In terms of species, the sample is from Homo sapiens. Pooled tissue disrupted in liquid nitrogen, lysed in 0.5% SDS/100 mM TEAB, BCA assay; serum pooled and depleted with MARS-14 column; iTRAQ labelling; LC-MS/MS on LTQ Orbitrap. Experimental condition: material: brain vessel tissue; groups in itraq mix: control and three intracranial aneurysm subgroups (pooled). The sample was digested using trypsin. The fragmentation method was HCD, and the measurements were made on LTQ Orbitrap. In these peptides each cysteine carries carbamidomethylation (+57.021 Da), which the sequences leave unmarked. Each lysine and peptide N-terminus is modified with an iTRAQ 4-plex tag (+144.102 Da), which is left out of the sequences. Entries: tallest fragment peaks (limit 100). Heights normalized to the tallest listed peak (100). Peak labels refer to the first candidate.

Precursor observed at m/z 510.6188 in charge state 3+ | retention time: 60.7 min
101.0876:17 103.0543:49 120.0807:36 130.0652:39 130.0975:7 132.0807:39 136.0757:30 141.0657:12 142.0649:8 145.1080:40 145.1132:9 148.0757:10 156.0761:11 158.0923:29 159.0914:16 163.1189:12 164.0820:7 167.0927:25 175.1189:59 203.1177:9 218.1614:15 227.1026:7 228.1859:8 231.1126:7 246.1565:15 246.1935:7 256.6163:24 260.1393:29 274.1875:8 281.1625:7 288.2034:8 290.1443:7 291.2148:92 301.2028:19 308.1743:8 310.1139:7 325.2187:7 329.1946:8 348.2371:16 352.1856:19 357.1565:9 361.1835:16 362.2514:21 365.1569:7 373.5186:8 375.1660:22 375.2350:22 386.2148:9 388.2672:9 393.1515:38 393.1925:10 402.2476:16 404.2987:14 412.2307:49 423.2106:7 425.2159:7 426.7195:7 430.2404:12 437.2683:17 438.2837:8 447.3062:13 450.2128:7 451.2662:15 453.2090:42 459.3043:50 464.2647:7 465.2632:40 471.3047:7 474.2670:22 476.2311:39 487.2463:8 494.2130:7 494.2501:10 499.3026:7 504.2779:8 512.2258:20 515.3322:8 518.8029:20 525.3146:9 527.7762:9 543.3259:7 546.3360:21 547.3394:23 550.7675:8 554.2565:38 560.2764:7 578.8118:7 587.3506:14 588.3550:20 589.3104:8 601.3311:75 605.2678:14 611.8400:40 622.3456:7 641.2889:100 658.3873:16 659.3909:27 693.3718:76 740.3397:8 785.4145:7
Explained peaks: 175.12 y1 +R | 375.24 y3 +IS | 504.28 y4 +E | 601.33 y5 +P | 437.27 y6(2+) +K | 518.80 y7(2+) +Y | 611.84 y8(2+) +W | 308.17 b1 +Y | 494.25 b2 +W | 465.26 b4(2+) +YK | 158.09 y1-NH3 | 487.25 y4-NH3 | 136.08 immonium Y | 159.09 immonium W | 145.11 intact tag
Match: YWYKPEISR
Conf.: 99%
Other possibilities: n/a
PTMs: only the fixed ones
Elemental formula: C68[13C]6H108N16[15N]2O17
Calculated monoisotopic mass: 1528.8282 Da
Mass error: +4.2 ppm
Intensity explained: 22%
Bonds covered: 7 of 8
Protein match: Tensin-1 (TNS1, Q9HBL0)
Neutral mass: 1528.835 Da
Order not shown by the fragments: I7-S8